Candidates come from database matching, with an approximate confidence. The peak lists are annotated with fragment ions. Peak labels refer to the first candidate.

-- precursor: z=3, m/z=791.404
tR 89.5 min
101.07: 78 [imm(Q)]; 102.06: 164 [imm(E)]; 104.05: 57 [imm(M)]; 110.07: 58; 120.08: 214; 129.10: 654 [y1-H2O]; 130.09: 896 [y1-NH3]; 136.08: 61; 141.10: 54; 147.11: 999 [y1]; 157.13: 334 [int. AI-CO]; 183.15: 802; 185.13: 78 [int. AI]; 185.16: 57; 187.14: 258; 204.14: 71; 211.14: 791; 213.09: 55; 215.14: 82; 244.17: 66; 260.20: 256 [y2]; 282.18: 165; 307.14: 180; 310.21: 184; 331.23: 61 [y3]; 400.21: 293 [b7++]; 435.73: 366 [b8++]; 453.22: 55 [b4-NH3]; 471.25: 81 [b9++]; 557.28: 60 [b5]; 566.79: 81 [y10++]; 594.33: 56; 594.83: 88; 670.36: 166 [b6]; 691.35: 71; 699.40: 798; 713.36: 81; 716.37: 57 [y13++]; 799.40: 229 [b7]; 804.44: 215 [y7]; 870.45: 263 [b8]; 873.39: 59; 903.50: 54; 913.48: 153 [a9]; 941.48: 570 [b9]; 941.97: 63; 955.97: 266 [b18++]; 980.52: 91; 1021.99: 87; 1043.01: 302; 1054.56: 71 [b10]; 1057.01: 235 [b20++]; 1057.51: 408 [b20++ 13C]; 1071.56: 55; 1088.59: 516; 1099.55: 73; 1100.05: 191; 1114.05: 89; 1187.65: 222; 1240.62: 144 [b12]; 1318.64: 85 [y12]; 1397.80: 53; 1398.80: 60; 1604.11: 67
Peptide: [Carbamidomethyl]-GQRASLEAAIADAEQRGEMAIK
P(correct): 50%
Precursor neutral mass: 2371.190 Da

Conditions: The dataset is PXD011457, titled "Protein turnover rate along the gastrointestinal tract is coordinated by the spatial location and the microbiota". The analysed material came from Mus musculus. Experimental condition: fraction: SAX fraction pH 3. The proteins underwent trypsin digestion. Precursors were fragmented using HCD.